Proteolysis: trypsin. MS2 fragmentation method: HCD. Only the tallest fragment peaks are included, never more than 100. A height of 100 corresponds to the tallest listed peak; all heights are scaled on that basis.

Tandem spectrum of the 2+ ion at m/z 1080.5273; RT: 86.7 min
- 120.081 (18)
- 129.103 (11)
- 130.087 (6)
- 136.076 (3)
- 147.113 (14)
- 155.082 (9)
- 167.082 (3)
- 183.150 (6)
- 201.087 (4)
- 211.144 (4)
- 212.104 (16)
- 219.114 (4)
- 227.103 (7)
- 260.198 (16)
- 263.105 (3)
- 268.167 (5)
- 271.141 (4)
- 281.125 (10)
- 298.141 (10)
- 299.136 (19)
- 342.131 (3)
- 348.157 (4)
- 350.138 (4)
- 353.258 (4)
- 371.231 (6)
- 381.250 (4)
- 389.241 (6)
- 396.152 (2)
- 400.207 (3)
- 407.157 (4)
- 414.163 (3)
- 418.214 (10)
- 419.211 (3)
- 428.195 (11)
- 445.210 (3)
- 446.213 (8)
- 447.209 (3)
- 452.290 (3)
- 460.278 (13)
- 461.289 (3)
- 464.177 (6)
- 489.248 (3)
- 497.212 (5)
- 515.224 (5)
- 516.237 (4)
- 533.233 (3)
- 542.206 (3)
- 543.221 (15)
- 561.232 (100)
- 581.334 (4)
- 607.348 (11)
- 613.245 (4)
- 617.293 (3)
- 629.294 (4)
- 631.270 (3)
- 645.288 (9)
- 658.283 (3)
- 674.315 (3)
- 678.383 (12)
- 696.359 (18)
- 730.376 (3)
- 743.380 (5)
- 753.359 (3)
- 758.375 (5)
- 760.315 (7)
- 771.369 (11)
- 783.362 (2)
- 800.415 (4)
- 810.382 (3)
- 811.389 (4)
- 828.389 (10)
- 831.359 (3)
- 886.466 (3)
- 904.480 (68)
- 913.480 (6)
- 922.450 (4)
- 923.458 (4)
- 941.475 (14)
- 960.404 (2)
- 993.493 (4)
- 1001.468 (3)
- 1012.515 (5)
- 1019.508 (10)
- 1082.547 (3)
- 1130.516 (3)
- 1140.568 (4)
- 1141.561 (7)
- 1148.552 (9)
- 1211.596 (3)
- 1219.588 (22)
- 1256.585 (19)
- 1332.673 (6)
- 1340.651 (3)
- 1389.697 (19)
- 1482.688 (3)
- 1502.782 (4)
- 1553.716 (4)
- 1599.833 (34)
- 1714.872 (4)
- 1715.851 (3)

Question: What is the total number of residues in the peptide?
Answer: The peptide has 21 residues.

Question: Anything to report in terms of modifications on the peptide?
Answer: No.

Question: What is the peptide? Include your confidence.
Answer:
- PGGSFDPLGLAEDPEAFAELK - 0.99

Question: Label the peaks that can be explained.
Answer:
  120.081 imm. F
  129.103 y1-H2O
  130.087 y1-NH3
  147.113 y1
  155.082 b2
  183.150 internal PL-CO
  201.087 internal AE
  211.144 internal PL
  212.104 b3
  219.114 internal AF
  227.103 internal PE
  260.198 y2
  263.105 internal FD
  268.167 internal PLG
  271.141 a4
  281.125 b4-H2O
  298.141 internal PEA
  299.136 b4
  342.131 internal EDP
  348.157 internal EAF
  350.138 internal SFD
  371.231 y3-H2O
  381.250 internal PLGL
  389.241 y3
  407.157 internal GSFD
  428.195 b5-H2O
  445.210 internal PEAF
  452.290 internal PLGLA
  460.278 y4
  543.221 b6-H2O
  561.232 b6
  581.334 internal PLGLAE
  607.348 y5
  645.288 internal PEAFAE
  658.283 b7
  678.383 y6
  743.380 y14-NH3^2
  753.359 b8-H2O
  771.369 b8
  800.415 y15^2
  810.382 b9-H2O
  828.389 b9
  886.466 y8-H2O
  904.480 y8
  913.480 a10
  923.458 b10-H2O
  941.475 b10
  1012.515 b11
  1019.508 y9
  1141.561 b12
  1148.552 y10
  1219.588 y11
  1256.585 b13
  1332.673 y12
  1389.697 y13
  1482.688 b15
  1502.782 y14
  1553.716 b16
  1599.833 y15
  1714.872 y16